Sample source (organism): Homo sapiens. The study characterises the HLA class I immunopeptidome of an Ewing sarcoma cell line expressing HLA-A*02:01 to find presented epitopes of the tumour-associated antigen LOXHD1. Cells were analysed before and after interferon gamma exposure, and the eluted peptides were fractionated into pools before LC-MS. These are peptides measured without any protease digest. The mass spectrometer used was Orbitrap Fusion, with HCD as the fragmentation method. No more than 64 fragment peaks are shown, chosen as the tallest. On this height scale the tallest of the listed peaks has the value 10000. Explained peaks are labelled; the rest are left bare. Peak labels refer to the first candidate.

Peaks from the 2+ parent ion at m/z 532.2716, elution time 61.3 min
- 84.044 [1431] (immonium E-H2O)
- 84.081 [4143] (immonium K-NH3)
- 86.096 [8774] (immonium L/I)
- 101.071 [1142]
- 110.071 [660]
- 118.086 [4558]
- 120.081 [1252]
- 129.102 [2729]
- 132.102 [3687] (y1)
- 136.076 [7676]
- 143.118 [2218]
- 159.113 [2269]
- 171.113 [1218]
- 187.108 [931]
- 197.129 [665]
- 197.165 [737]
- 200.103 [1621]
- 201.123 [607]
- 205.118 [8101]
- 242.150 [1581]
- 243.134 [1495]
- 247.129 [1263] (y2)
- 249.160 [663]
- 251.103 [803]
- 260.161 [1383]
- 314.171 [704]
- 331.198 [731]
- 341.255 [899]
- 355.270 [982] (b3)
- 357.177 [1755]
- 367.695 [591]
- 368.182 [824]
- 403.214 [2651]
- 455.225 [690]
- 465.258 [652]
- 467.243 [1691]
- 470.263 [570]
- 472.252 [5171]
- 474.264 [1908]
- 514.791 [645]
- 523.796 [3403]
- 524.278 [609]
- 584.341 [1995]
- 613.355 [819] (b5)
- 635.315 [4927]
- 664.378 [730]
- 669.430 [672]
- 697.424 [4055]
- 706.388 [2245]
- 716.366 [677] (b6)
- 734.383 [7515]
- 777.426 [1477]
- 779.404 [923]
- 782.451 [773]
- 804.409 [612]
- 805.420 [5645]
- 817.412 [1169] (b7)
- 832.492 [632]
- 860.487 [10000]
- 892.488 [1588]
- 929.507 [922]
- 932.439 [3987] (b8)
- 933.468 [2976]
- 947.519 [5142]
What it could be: {"KLIEECTDL": "probable"}
Modifications: none | Formula: C45H78N10O17S | Share of listed intensity explained: 19% | Bonds covered: 5 of 8 | Source protein: 2'-5'-oligoadenylate synthase 1 (OAS1, P00973) | Species: Homo sapiens | Order taken from the database: K1-I3
Probable second peptide in the scan: KVLNELYSV [z=2] - 118.086 y1, 205.118 y2, 341.255 b3, 368.182 y3, 584.341 b5, 697.424 b6, 860.487 b7, 947.519 b8